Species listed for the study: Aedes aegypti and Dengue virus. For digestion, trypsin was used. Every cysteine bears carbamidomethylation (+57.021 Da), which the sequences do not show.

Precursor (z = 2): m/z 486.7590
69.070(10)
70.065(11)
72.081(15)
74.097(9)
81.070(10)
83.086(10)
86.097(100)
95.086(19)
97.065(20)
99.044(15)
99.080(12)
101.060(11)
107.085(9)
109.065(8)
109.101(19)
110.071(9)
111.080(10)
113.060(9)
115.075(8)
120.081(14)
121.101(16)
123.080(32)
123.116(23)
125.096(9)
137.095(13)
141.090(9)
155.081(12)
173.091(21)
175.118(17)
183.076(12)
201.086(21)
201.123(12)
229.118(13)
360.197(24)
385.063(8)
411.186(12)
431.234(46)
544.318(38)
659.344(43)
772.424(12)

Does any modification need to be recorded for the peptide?
No reportable modification.

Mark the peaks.
y1 +R (175.118), y3 +AN (360.197), y4 +A (431.234), y5 +L (544.318), y6 +D (659.344), y7 +L (772.424), b2 +EA (201.086), b2-H2O (183.076), b4-H2O (411.186), a2 (173.091), internal LD-CO (201.123), internal LD (229.118), immonium L/I (86.097)

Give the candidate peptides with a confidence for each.
EALDLAANR, probability 0.99

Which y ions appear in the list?
y1, y3, y4, y5, y6 and y7.

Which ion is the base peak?
m/z 86.097, ion immonium L/I, the immonium ion of leucine or isoleucine.

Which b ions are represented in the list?
b2.

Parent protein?
Uncharacterized protein (110675609, A0A6I8U0E2, Aedes aegypti), residues 174 to 182.